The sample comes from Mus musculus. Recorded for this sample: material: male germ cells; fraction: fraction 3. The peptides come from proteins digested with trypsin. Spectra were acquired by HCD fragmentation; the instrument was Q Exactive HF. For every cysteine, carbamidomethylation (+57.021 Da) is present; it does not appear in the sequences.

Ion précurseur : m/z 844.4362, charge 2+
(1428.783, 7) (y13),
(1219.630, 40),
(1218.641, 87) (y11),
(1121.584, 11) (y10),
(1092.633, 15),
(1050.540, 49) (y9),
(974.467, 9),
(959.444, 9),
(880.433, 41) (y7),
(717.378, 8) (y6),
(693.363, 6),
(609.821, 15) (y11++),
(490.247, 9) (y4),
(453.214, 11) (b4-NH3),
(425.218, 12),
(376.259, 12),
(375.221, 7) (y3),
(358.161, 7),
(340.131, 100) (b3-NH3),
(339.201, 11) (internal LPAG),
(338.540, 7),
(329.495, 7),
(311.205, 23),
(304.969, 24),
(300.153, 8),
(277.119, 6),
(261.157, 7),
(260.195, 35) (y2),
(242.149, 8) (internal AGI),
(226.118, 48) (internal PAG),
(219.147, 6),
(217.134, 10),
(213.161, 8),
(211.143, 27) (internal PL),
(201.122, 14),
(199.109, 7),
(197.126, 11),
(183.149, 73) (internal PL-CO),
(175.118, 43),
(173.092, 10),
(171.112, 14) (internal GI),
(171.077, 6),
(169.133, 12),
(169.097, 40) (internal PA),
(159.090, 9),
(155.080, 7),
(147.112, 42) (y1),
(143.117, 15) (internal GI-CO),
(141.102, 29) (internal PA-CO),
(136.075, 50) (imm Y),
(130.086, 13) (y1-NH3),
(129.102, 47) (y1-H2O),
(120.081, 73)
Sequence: QMPLPAGIYNLDDLK, 0.99
Modified residues: none
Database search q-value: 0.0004
From protein: General transcription and DNA repair factor IIH helicase subunit XPD (Ercc2, O08811)
Neutral mass: 1686.858 Da
Residues the ladder does not order: Q1-M2, P3-L4, G7-I8, N10-L11